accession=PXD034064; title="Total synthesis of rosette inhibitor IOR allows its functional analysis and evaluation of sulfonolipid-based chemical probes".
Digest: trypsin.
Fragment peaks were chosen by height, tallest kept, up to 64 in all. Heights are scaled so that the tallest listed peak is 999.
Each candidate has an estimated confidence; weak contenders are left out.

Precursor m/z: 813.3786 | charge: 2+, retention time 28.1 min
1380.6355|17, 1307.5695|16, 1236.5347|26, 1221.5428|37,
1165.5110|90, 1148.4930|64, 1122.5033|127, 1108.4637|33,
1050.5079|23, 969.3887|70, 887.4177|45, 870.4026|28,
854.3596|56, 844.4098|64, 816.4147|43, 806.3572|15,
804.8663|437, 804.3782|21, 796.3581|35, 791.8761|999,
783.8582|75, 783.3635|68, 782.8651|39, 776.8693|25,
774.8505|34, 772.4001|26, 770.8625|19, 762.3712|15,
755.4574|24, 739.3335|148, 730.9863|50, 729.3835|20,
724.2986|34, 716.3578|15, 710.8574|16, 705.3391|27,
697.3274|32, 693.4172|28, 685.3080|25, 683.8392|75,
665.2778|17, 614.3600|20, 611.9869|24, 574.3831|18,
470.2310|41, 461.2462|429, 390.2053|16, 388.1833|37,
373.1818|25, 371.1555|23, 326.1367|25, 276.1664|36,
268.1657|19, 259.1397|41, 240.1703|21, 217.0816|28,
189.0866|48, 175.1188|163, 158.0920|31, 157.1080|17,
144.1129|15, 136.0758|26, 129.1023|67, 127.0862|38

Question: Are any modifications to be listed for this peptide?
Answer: Yes, as follows: carbamylation on K3.

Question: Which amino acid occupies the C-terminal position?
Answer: That is arginine (R).

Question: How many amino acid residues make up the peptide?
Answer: The peptide is 13 residues long.

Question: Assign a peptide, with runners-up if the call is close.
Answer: SEK(+43.01)LRDDYDANTR
Probability correct: 0.90

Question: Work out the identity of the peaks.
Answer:
ion	m/z
Imm-Y	136.0758
y1-H2O+	157.1080
y1-NH3+	158.0920
y1+	175.1188
a2+	189.0866
b2+	217.0816
y2-NH3+	259.1397
y2+	276.1664
b3-NH3+	371.1555
y3-NH3+	373.1818
b3+	388.1833
y3+	390.2053
y4+	461.2462
y11++	705.3391
y6+	739.3335
b6+	772.4001
prec-H2O++	804.3782
prec-NH3++	804.8663
y7+	854.3596
b7-NH3+	870.4026
b7+	887.4177
y8+	969.3887
y9-NH3+	1108.4637
b9-NH3+	1148.4930
b9+	1165.5110
y10-NH3+	1221.5428
b10+	1236.5347

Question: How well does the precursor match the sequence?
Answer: Calculation gives m/z 813.3793, hence an error of -0.9 ppm.

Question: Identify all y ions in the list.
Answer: y1, y2, y3, y4, y6, y7, y8 and y11.

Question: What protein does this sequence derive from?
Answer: 5'-3' exoribonuclease 1 (PTSG_06722, F2UEL5, Salpingoeca rosetta), residues 189 to 201.

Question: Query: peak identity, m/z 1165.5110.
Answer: m/z 1165.5110 is identified as b9+, representing the first 9 residues (SEKLRDDYD), charge 1+.